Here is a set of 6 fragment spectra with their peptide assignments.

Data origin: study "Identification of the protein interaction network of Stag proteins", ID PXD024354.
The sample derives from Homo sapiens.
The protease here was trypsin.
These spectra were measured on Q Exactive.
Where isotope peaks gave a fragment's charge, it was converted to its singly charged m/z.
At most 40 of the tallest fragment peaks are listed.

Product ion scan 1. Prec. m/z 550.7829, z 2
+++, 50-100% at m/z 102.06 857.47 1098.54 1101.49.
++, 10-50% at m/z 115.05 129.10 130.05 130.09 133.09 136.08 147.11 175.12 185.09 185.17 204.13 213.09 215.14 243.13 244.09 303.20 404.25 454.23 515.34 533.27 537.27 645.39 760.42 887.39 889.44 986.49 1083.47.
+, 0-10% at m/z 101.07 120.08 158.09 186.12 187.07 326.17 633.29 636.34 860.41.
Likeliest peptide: GGEPDLQTVGK
Chance of being right: 0.99
Intensity explained: 49%
Backbone bonds with an ion: 8 of 10
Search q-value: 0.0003
Measured neutral mass: 1099.551 Da
Identified fragments: 101.07 -> immonium Q | 102.06 -> immonium E | 115.05 -> b2 | 129.10 -> y1-H2O | 130.09 -> y1-NH3 | 147.11 -> y1 | 186.12 -> y2-H2O | 204.13 -> y2 | 244.09 -> b3 | 303.20 -> y3 | 326.17 -> int PDL | 404.25 -> y4 | 454.23 -> int PDLQ | 645.39 -> y6 | 760.42 -> y7 | 857.47 -> y8

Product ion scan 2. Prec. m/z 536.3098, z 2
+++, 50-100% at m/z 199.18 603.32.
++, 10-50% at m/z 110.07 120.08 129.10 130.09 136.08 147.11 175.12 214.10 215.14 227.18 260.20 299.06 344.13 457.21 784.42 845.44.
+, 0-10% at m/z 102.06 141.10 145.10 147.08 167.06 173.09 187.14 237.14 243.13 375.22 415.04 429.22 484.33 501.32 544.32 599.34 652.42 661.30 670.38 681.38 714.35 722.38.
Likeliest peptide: IILEPMDLK
Chance of being right: 0.99
Intensity explained: 58%
Backbone bonds with an ion: 5 of 8
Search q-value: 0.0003
Measured neutral mass: 1070.605 Da
Identified fragments: 102.06 -> immonium E | 129.10 -> y1-H2O | 130.09 -> y1-NH3 | 147.11 -> y1 | 199.18 -> a2 | 215.14 -> int LE-CO | 227.18 -> b2 | 243.13 -> int LE | 260.20 -> y2 | 344.13 -> int PMD | 375.22 -> y3 | 457.21 -> int PMDL | 603.32 -> y5 | 714.35 -> y6-H2O | 845.44 -> y7

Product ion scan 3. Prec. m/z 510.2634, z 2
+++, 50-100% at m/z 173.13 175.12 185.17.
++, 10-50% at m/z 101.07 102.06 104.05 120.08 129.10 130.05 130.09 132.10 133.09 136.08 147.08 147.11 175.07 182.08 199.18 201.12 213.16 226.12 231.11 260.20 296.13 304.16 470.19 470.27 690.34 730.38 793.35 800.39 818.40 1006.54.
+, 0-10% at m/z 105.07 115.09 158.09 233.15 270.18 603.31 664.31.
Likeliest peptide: LIETQMER
Chance of being right: 0.90
Other contenders: SLQSVAEER at M+1 (0.10)
Intensity explained: 22%
Backbone bonds with an ion: 4 of 7
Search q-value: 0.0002
Measured neutral mass: 1018.512 Da
Identified fragments, assuming the first: 101.07 -> immonium Q | 102.06 -> immonium E | 104.05 -> immonium M | 158.09 -> y1-NH3 | 175.12 -> y1 | 199.18 -> a2 | 304.16 -> y2 | 664.31 -> y5 | 793.35 -> y6

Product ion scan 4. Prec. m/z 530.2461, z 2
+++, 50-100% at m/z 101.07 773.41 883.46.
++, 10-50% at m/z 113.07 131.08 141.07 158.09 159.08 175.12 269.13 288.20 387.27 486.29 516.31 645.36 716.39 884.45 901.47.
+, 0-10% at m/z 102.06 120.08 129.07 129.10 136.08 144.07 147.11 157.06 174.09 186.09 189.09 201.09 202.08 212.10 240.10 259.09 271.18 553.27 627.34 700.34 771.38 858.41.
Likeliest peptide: NSSAFSYQR
Chance of being right: 0.99
Intensity explained: 23%
Backbone bonds with an ion: 5 of 8
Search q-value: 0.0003
Measured neutral mass: 1058.478 Da
Identified fragments: 101.07 -> immonium Q | 120.08 -> immonium F | 136.08 -> immonium Y | 158.09 -> y1-NH3 | 174.09 -> a2 | 175.12 -> y1 | 202.08 -> b2 | 553.27 -> y4 | 700.34 -> y5 | 771.38 -> y6 | 858.41 -> y7

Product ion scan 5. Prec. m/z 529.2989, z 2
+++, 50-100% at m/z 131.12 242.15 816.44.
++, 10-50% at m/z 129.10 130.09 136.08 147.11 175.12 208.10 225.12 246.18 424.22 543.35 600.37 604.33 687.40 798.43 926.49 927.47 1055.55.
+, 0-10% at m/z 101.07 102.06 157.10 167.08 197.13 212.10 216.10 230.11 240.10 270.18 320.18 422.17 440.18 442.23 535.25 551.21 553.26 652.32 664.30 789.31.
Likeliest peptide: IQEAEGGLIK
Chance of being right: 0.90
Intensity explained: 55%
Backbone bonds with an ion: 4 of 9
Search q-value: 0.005
Measured neutral mass: 1056.583 Da
Identified fragments: 101.07 -> immonium Q | 102.06 -> immonium E | 129.10 -> y1-H2O | 130.09 -> y1-NH3 | 147.11 -> y1 | 225.12 -> b2-NH3 | 242.15 -> b2 | 424.22 -> b4-H2O | 442.23 -> b4 | 553.26 -> b5-H2O | 687.40 -> y7 | 798.43 -> y8-H2O | 816.44 -> y8 | 926.49 -> y9-H2O | 927.47 -> y9-NH3

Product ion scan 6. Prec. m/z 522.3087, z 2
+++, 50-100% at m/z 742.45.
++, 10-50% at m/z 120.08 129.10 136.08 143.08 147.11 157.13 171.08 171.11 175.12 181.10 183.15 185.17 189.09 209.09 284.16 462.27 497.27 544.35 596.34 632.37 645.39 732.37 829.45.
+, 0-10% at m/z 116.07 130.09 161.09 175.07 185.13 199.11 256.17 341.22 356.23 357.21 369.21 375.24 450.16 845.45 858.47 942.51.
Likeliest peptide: STLPTGIQVK
Chance of being right: 0.99
Intensity explained: 49%
Backbone bonds with an ion: 5 of 9
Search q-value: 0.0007
Measured neutral mass: 1042.603 Da
Identified fragments: 129.10 -> y1-H2O | 130.09 -> y1-NH3 | 147.11 -> y1 | 161.09 -> a2 | 171.08 -> b2-H2O | 189.09 -> b2 | 284.16 -> b3-H2O | 341.22 -> int IQV | 356.23 -> y3-H2O | 357.21 -> y3-NH3 | 369.21 -> int LPTG | 497.27 -> int PTGIQ | 544.35 -> y5 | 596.34 -> int PTGIQV | 645.39 -> y6 | 742.45 -> y7